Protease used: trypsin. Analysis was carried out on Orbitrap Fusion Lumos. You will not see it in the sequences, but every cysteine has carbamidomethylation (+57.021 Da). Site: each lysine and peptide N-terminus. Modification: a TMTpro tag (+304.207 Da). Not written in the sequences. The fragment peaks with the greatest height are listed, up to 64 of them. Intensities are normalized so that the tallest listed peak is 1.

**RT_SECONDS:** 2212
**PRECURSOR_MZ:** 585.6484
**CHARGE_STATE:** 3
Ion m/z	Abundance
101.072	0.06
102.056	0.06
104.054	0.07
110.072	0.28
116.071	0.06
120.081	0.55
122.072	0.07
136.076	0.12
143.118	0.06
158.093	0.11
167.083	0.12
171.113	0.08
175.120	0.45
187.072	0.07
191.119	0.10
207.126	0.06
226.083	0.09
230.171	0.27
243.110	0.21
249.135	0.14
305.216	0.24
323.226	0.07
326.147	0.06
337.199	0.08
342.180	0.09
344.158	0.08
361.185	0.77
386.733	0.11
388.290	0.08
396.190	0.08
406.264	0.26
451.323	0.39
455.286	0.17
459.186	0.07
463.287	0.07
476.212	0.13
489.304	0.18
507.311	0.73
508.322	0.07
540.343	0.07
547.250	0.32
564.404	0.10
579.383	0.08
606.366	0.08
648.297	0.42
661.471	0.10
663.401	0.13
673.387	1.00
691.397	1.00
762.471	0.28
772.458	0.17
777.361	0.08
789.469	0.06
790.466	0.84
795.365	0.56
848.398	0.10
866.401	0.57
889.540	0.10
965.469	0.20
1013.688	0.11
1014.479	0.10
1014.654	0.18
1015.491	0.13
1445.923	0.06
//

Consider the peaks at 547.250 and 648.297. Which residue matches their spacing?
Here the gap is 101.047, a match for threonine (T) with its residue mass of 101.048.

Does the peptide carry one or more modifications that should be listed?
Nope.

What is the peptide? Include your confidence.
TTPSVVAFTADGER (prob. 99%)

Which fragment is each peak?
- b4, 691.40
- b4-H2O, 673.39
- b5, 790.47
- y3, 361.19
- b2, 507.31
- y8, 866.40
- y7, 795.37
- imm. F, 120.08
- y1, 175.12
- y6, 648.30
- y5, 547.25
- a5, 762.47
- b1, 406.26
- intact tag, 305.22
- y9, 965.47
- b2-H2O, 489.30
- b5-H2O, 772.46
- a4, 663.40
- y4, 476.21
- y1-NH3, 158.09
- y8-H2O, 848.40
- b6, 889.54
- y3-NH3, 344.16
- y7-H2O, 777.36
- int. VA, 171.11
- int. AD, 187.07
- y4-NH3, 459.19
- imm. E, 102.06
- int. VA-CO, 143.12

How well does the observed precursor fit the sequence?
By calculation the m/z is 585.6463, which means an error of +3.6 ppm.

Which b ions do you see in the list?
b1, b2, b4, b5 and b6.

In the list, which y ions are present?
y1, y3, y4, y5, y6, y7, y8 and y9.

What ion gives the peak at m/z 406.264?
The peak at m/z 406.264 belongs to b1, i.e. the first residue (T), charge 1+.